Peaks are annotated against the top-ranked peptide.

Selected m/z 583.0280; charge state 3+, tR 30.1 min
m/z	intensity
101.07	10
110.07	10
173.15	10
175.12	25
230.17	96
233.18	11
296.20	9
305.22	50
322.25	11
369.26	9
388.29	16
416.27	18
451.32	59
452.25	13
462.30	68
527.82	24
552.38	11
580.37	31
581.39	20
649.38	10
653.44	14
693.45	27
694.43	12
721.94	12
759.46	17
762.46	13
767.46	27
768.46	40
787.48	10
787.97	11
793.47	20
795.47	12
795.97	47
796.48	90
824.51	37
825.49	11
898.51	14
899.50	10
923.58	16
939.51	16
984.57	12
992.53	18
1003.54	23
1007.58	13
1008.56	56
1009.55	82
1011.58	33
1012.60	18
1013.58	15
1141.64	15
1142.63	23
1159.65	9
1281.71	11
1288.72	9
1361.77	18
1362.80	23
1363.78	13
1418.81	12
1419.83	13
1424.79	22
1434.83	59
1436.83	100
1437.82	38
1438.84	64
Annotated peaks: intact tag 305.22, b1 2+ 369.26, y1 451.32, b3 2+ 462.30, b4 2+ 527.82, y2 580.37, y3 693.45, b3 923.58, y5 939.51, y6-H2O 992.53
Best candidate: (+304.21)-K(+304.21)ADMLEK(+304.21)
Certainty: near certain
Close rivals: none in contention
Formula: C59[13C]21H138N12[15N]6O21S; Calculated mass: 1746.0531 Da; Precursor mass error: +5.2 ppm; Share of listed intensity explained: 19%

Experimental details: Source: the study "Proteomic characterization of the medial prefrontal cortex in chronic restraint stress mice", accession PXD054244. The sample was sourced from Mus musculus. Sample details: material: medial prefrontal cortex. Enzymatic digestion was performed using trypsin. Which instrument? Orbitrap Fusion Lumos.